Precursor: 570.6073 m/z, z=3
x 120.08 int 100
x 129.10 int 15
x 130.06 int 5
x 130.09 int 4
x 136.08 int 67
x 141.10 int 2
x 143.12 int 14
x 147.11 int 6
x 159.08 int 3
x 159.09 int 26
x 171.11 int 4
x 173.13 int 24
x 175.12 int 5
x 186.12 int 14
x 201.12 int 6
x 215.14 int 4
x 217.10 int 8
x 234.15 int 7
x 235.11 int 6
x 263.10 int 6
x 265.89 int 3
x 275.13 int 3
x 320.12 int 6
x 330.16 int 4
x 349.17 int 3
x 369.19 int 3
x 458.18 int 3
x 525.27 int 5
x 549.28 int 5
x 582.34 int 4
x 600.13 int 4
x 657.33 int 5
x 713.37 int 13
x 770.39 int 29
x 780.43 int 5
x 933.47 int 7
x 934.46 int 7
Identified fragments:
y1+ +K 147.11
y6+ 713.37
y7+ +G 770.39
y8+ +Y 933.47
b2+ +FD 263.10
b3+ +G 320.12
y1-H2O+ 129.10
y1-NH3+ 130.09
y2-NH3+ 201.12
a2+ 235.11
internal GI-CO 143.12
internal GI 171.11
imm F 120.08
imm Y 136.08
imm W 159.09
What it could be:
1. FDGIASWYGPNFHAK	90%
Molecular formula: C82H108N20O21
Monoisotopic mass: 1708.7998 Da
Precursor mass error: +0.2 ppm
Cleavages seen: 6 of 14
Protein: Endolytic peptidoglycan transglycosylase RlpA (rlpA, Q9ZJ38)
Position in protein: 115-129
Precursor neutral mass: 1708.800 Da
Residues whose order the peaks leave open: F1-D2, I4-W7, P10-A14

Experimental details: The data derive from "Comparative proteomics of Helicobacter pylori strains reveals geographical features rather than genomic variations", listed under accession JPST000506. Sample details: organism: Helicobacter pylori. Proteolytic enzyme: trypsin.